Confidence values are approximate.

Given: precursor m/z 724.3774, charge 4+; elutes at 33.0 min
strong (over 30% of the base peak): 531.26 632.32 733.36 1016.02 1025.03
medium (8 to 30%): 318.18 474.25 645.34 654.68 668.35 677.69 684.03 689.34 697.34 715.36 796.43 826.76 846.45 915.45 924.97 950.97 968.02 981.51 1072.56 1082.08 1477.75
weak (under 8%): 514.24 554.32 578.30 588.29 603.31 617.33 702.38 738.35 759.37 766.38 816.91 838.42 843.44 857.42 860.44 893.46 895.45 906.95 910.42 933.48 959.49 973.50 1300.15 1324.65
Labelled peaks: y6 531.26, y7 632.32, y8 733.36, y9 846.45, y10 933.48, y24+++ 826.76, b3 318.18, b5 554.32, b7 796.43, b16++ 860.44, b17++ 924.97, b18++ 981.51, b18+++ 654.68, b19++ 1025.03, y6-NH3 514.24, y8-H2O 715.36, b19-H2O++ 1016.02, b20-H2O++ 1072.56
What it could be:
1. AFVVHELKDDLGKGGH(ox)ELSLTTGNAGGR (confidence 35%)
Neutral mass: 2893.480 Da

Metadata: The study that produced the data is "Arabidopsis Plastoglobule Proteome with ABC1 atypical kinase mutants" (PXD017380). organism=Arabidopsis thaliana. The sample: strain: Col-0; time: 2.5 weeks growth; medium: soil, 16 hour photoperiod. The proteins underwent trypsin digestion. These spectra were measured on Q Exactive.